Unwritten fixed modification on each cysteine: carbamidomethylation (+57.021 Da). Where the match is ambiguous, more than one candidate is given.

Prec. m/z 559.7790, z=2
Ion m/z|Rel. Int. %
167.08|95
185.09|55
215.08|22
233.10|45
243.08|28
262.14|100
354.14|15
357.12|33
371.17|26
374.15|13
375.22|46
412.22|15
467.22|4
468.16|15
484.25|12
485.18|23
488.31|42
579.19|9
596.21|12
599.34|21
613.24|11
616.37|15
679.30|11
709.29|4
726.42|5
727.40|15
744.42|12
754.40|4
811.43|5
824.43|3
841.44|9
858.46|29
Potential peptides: {"EMNQQLIDK": "very strong"}
Modified residues: none | Precursor mass error: -0.3 ppm | Matched intensity: 64% | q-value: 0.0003 | Source protein: Leucine-rich repeat-containing protein DDB_G0290503 isoform X1 (LOC106569441, A0ABM3CUI0) | Position in protein: 310-318 | Taxon: Salmo salar | Precursor neutral mass: 1117.543 Da | Order taken from the database: E1-M2, D8-K9
Assignments:
  262.14 y2
  375.22 y3
  233.10 a2
  488.31 y4
  357.12 b3-H2O
  858.46 y7
  243.08 b2-H2O
  371.17 int. NQQ
  485.18 b4-H2O
  599.34 y5-NH3
  616.37 y5
  727.40 y6-NH3
  374.15 int. MNQ
  484.25 int. NQQL
  744.42 y6
  613.24 b5-H2O
  841.44 y7-NH3
  726.42 y6-H2O

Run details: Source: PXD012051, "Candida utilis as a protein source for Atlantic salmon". Taxonomy: Salmo salar. Recorded for this sample: material: blood plasma. Proteolytic enzyme: trypsin. Acquisition was done on Q Exactive.